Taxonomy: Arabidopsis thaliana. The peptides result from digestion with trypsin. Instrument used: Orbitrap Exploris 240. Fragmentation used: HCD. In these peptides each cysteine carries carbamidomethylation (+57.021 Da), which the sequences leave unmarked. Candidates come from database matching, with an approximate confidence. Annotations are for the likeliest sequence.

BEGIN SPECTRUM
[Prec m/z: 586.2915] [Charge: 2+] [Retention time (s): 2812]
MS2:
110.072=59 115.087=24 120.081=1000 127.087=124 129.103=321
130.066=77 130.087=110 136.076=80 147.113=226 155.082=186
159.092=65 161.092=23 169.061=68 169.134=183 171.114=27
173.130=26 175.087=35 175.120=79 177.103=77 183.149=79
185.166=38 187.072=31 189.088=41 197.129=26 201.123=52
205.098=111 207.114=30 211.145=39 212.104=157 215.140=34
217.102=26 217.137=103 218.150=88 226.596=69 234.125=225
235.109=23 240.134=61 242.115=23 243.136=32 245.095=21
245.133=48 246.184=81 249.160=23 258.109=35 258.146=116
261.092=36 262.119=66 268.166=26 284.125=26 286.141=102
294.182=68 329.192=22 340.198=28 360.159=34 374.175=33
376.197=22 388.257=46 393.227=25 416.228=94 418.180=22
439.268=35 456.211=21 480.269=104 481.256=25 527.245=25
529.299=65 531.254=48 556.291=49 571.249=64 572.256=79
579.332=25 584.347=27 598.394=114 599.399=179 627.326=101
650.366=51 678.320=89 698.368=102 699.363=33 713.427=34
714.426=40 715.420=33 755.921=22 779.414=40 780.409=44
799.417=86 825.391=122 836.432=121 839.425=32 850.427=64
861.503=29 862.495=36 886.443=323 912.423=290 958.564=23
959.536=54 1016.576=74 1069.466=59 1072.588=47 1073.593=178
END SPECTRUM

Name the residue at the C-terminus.
Arginine [R].

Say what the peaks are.
175.120,y1+ +R
393.227,y3+ +FA
556.291,y4+ +Y
627.326,y5+ +A
698.368,y6+ +A
799.417,y7+ +T
886.443,y8+ +S
187.072,b2+ +(ac)-SG
286.141,b3+ +V
376.197,y3-NH3+
169.061,b2-H2O+
456.211,b5-H2O+
527.245,b6-H2O+
258.146,a3+
120.081,Imm-F
136.076,Imm-Y

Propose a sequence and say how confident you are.
(ac)-SGVSTAAYFAR (0.99)
Probable second peptide in the scan: NFSFFDSGPR (2+), giving b2+ 262.119, y3+ 329.192, y4+ 416.228, y5+ 531.254, y6+ 678.320, y7+ 825.391, y8+ 912.423